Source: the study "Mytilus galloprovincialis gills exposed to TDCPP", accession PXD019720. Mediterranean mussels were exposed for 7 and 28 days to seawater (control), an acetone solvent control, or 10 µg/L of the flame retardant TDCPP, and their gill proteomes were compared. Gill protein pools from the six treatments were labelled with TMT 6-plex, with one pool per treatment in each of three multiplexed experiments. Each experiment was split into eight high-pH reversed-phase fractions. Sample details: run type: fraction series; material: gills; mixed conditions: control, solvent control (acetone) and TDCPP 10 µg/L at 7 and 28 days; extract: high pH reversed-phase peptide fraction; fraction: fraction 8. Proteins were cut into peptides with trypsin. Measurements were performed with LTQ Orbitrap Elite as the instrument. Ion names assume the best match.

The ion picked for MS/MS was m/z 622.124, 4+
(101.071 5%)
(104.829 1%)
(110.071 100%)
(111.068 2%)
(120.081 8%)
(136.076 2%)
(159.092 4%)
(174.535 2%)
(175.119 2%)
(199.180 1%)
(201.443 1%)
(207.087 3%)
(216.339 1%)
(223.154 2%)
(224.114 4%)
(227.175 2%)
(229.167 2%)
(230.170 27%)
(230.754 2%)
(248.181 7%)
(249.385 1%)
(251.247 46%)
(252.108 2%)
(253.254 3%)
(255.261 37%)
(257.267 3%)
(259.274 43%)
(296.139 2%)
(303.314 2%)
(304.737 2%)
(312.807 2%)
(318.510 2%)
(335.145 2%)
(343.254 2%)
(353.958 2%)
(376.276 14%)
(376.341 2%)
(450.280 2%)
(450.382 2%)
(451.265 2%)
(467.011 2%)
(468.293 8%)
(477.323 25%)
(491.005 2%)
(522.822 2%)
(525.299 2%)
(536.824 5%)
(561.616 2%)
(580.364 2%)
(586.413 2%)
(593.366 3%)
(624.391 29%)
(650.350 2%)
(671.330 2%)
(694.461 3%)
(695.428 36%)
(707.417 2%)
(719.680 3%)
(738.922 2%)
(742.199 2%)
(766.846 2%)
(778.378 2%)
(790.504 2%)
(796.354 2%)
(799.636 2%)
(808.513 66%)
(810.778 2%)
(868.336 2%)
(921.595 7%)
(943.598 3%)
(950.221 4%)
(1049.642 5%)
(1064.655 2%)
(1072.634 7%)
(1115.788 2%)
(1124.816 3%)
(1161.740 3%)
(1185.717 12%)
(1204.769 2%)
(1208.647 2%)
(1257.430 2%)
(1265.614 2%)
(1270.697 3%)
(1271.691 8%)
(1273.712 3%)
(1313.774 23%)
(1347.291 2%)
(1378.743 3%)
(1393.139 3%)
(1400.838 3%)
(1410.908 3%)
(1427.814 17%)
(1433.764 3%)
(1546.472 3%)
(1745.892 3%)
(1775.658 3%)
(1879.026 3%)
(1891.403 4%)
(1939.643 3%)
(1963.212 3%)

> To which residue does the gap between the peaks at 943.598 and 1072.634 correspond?
The step is 129.036; glutamate (E) has residue mass 129.043 and matches it.

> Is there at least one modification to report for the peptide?
Yes, it is modified: a TMT 6/10/11-plex tag on the N-terminus, a TMT 6/10/11-plex tag on K1 and a TMT 6/10/11-plex tag on K15.

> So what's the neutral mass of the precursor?
2484.467 Da, from (m/z − 1.00728) × 4.

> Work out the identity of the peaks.
immonium Q at 101.071, immonium H at 110.071, immonium F at 120.081, internal-IL-CO at 199.180, internal-NH-CO at 224.114, internal-IL at 227.175, cleaved tag at 230.170, internal-NH at 252.108, y1 at 376.276, y2 at 477.323, b5++ at 536.824, b6++ at 593.366, y3 at 624.391, y4 at 695.428, y10++ at 707.417, y5-H2O at 790.504, y5 at 808.513, y6 at 921.595, b4 at 943.598, b5 at 1072.634, b6 at 1185.717, b7 at 1313.774, b8 at 1427.814

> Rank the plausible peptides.
[+229.1629]-K[+229.1629]NIEELQNHILAFTK[+229.1629]
Confidence in the match: almost certain